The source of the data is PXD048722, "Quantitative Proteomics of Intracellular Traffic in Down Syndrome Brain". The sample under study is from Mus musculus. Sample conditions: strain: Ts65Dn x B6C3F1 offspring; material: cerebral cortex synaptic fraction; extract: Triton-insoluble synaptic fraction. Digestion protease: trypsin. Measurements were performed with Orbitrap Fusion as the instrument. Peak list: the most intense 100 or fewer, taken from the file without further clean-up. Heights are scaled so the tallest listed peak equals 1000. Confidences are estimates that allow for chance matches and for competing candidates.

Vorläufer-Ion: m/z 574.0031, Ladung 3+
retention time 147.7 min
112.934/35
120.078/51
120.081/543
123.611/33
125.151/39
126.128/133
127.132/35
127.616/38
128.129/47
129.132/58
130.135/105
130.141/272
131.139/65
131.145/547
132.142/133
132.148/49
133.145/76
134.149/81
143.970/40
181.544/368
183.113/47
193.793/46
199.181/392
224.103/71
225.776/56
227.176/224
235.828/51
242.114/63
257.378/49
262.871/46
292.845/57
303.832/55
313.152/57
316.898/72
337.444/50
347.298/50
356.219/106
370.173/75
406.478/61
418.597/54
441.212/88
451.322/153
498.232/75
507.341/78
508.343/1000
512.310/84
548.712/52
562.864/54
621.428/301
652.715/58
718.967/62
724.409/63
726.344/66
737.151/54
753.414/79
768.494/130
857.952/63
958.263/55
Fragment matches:
mz,ion
451.32,y1
508.34,y2
621.43,y3
768.49,y4
227.18,b2
356.22,b3
512.31,b5
753.41,b8
199.18,a2
224.10,internal-GPS-H2O
242.11,internal-GPS
313.15,internal-PSGA
441.21,internal-PSGAQ
120.08,imm(F)
126.13,reporter ion
127.13,reporter ion
128.13,reporter ion
129.13,reporter ion
130.14,reporter ion
130.14,reporter ion
131.14,reporter ion
131.15,reporter ion
132.14,reporter ion
132.15,reporter ion
133.15,reporter ion
134.15,reporter ion
Peptide matches:
1. LIEVGPSGAQFLGK(+304.21), almost certain, 99%
Mods: a TMTpro tag on K14
Formula: C73[13C]7H131N17[15N]2O22
Precursor mass error: -1.0 ppm
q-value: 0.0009
Organism: Mus musculus
Order not fixed by the main ion series: V4-G5, P6-G8, A9-Q10